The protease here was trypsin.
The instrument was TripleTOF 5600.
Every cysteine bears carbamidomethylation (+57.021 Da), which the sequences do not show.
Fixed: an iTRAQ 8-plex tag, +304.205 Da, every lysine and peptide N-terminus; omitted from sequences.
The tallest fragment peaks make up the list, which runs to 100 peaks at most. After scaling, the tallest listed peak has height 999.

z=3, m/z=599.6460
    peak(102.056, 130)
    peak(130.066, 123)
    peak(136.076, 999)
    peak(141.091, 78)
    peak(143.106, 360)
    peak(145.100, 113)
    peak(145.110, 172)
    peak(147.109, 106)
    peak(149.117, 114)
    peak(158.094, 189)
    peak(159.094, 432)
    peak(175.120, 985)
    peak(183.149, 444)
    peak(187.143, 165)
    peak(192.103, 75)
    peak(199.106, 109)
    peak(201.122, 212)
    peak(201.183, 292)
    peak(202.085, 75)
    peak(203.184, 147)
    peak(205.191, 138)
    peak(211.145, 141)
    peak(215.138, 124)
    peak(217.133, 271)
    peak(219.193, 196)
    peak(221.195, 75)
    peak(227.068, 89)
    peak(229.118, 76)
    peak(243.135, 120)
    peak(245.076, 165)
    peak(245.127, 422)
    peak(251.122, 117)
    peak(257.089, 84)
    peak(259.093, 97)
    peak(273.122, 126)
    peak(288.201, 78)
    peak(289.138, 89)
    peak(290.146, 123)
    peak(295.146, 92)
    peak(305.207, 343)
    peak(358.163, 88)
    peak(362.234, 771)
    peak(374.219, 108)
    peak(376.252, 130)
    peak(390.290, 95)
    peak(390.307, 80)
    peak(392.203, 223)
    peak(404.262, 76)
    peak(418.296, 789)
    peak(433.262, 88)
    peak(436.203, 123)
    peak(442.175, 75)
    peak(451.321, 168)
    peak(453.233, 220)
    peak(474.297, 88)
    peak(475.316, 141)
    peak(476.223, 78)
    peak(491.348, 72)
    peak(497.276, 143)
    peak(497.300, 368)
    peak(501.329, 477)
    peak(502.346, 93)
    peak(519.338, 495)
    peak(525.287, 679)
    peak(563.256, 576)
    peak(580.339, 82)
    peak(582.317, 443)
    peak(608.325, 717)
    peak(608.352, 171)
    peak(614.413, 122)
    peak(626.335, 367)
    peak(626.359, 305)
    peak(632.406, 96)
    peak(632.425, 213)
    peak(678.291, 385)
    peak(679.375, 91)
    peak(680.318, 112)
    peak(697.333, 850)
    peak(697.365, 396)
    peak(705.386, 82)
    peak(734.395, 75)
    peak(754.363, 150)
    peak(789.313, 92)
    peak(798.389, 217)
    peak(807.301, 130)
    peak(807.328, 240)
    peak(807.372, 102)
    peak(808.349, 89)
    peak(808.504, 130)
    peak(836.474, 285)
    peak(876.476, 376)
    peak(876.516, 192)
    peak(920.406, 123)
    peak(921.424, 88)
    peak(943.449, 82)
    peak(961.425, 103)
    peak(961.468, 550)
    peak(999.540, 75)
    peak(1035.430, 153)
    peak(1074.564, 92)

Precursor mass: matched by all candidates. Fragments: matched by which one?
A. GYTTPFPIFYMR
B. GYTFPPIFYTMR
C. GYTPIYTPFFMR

The answer is C, GYTPIYTPFFMR. Count the b and y ions that match: 4 for A, 4 for B and 10 for C.

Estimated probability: 0.99
Fragment assignments: y1 175.120, y3 453.233, y6 798.389, y7 961.468, y8 1074.564, b1 362.234, b2 525.287, b3 626.335, b5 836.474, b6 999.540, y1-NH3 158.094, y2-NH3 289.138, y3-NH3 436.203, y5-NH3 680.318, y7-H2O 943.449, b3-H2O 608.325, b4-H2O 705.386, a2 497.300, imm(Y) 136.076